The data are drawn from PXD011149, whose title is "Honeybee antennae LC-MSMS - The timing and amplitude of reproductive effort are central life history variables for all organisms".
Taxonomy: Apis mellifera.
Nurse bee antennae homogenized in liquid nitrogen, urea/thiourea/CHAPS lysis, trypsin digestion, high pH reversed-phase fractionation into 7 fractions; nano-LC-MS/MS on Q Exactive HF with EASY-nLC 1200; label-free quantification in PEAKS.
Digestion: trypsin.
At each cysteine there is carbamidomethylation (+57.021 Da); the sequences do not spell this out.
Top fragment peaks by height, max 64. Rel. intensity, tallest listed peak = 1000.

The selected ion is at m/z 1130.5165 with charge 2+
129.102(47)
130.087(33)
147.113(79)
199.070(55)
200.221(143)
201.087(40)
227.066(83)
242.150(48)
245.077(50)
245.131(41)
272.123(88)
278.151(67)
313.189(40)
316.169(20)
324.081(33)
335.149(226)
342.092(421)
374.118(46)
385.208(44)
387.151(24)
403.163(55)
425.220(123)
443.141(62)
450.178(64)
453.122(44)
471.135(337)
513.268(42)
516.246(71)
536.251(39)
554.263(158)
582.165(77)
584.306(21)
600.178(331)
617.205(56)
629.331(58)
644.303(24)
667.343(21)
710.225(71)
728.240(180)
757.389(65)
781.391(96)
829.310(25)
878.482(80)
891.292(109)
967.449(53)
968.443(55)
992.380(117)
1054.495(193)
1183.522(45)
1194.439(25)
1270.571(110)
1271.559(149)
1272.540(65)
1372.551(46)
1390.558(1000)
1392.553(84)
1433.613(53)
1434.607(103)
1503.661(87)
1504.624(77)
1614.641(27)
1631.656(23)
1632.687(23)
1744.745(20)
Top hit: LMAEALQIPVSDYTYDDCR
Certainty: 99%
Elemental formula: C97H150N24O34S2; Calculated mass: 2259.0188 Da; Mass error: -0.1 ppm; Matched intensity: 33%; Bond coverage: 11 of 18; Taxon: Apis mellifera; Precursor neutral mass: 2259.018 Da
Ions assigned: 1390.558 (y11), 335.149 (y2), 992.380 (y7), 272.123 (internal-AEA), 1503.661 (y12), 516.246 (b5), 757.389 (b7), 450.178 (y3), 629.331 (b6), 403.163 (internal-MAEA), 1372.551 (y11-H2O), 385.208 (internal-AEAL), 245.131 (b2), 313.189 (internal-ALQ), 1194.439 (y9), 829.310 (y6), 316.169 (b3)